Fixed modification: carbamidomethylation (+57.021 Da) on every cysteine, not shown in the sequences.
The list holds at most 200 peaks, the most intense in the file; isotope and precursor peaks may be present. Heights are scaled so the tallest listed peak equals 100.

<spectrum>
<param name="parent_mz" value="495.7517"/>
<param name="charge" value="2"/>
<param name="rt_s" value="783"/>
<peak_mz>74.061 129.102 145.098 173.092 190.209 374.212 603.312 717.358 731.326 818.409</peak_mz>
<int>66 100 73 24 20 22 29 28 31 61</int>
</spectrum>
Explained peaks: 374.212 (y3 +AQR) | 603.312 (y5 +TQ) | 717.358 (y6 +N) | 818.409 (y7 +T) | 173.092 (b2 +AT) | 145.098 (a2) | 74.061 (T immonium)
Proposed peptide: ATTNTQAQR
Confidence in the match: 99%
Modifications: none
Theoretical neutral mass: 989.4890 Da
Mass error: -0.2 ppm
Intensity explained: 67%
Bonds covered: 4 of 8
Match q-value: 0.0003
Protein match: Serine protease FAM111A (FAM111A, Q96PZ2)
Species: Homo sapiens

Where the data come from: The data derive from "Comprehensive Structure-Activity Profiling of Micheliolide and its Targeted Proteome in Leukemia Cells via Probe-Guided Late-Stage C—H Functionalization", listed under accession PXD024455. The sample comes from Homo sapiens. M9-ENL1 lysate, pre-incubated with micheliolide or DMSO, labelled with biotinylated micheliolide probes, neutravidin pull-down, short SDS-PAGE in-gel trypsin digest, C18 desalting; nanoLC C18 60 min gradient, Q Exactive Plus DDA top10. Digestion protease: trypsin. Instrument: Q Exactive Plus, HCD.